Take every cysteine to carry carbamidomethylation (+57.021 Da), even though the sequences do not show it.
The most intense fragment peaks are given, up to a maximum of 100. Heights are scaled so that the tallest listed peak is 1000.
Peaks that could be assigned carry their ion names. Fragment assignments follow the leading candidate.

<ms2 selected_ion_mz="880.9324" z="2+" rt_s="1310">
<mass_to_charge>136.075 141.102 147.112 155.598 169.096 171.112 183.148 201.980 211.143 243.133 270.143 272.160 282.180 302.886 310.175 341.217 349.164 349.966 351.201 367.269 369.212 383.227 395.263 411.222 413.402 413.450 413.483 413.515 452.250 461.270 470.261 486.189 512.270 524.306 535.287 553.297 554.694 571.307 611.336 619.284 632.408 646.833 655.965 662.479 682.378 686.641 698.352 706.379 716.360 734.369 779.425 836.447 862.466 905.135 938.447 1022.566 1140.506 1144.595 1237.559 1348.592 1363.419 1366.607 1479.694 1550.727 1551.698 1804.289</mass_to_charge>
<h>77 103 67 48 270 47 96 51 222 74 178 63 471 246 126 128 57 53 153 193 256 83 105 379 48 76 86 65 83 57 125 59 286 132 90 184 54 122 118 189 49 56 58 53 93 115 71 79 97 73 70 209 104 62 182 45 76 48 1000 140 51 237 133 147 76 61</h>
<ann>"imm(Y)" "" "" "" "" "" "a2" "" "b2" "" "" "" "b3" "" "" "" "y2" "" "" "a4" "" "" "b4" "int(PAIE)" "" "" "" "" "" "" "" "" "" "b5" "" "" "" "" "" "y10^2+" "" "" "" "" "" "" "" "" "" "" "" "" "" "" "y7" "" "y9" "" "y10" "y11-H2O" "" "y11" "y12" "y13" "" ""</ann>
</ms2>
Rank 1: LPAIEPSDQGQYLCR(me), probability 90%
Mods: methylation on R15
Monoisotopic mass: 1759.8563 Da
Mass error: -3.4 ppm
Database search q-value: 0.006
Source protein: Basement membrane-specific heparan sulfate proteoglycan core protein (Hspg2, Q05793)
Protein positions: 1919-1933
Neutral mass: 1759.850 Da
Residues whose order the peaks leave open: L1-P2, S7-D8, Q9-L13, C14-R15

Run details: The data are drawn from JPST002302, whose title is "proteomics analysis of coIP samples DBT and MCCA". Origin (species): Mus musculus. Experimental condition: treatment: anti-MCCA antibody pull-down. Enzyme used for proteolysis: trypsin. The spectra come from Q Exactive, and fragmentation was by HCD.